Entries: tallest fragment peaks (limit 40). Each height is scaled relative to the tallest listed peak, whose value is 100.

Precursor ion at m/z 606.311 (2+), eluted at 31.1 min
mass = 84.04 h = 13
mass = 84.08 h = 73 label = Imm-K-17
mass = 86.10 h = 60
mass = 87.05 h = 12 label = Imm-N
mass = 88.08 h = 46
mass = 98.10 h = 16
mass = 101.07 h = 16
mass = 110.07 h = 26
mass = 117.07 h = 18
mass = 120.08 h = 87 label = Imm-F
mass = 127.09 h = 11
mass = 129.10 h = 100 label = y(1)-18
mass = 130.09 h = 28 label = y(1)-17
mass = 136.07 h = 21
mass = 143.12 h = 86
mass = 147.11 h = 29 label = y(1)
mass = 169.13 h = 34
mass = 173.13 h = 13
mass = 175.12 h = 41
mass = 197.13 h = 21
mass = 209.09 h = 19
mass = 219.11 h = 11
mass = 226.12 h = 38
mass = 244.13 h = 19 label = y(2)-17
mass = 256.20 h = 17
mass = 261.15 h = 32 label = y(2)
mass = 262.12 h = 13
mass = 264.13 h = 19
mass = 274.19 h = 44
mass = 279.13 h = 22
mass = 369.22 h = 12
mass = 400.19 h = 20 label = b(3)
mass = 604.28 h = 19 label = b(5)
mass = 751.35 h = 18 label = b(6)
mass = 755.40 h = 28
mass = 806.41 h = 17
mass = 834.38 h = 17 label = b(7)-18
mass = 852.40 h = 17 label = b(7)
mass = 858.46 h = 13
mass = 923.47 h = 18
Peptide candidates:
  [+57.0215]-RADFGFTVNK (prob. 65%)
  RAD[+57.0215]FGFTVNK (prob. 10%)
Localization is not certain.
Measured neutral mass: 1210.607 Da

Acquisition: Recorded for this sample: genotype: wild type. Protein cleavage by trypsin. The fragmentation method was HCD.